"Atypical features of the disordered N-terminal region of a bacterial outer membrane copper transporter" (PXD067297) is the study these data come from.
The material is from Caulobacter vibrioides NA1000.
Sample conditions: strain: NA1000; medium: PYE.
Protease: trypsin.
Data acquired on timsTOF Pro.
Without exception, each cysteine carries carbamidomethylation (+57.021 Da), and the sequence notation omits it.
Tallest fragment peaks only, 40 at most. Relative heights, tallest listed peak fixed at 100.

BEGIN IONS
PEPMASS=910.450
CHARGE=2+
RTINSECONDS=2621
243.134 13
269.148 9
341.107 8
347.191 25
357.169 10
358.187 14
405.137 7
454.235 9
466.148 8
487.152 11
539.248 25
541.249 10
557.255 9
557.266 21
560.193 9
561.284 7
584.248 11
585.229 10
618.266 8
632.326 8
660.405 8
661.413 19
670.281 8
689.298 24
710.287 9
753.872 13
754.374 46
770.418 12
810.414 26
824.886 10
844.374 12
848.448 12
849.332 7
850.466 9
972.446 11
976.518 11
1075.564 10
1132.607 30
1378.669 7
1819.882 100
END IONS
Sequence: EALQDMGVQGMTVLEAK (very high, 99%)
Mods: none
Theoretical neutral mass: 1818.8856 Da
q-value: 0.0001
Protein's organism: Caulobacter vibrioides
Labelled peaks: 1819.882: prec, 1132.607: y11, 810.414: y15^2, 347.191: y3, 539.248: b5-H2O, 753.872: y14^2, 844.374: b8, 848.448: y8, 972.446: b9, 976.518: y9, 1075.564: y10, 557.255: b5, 660.405: y6, 632.326: y12^2, 670.281: b6-H2O, 1378.669: y13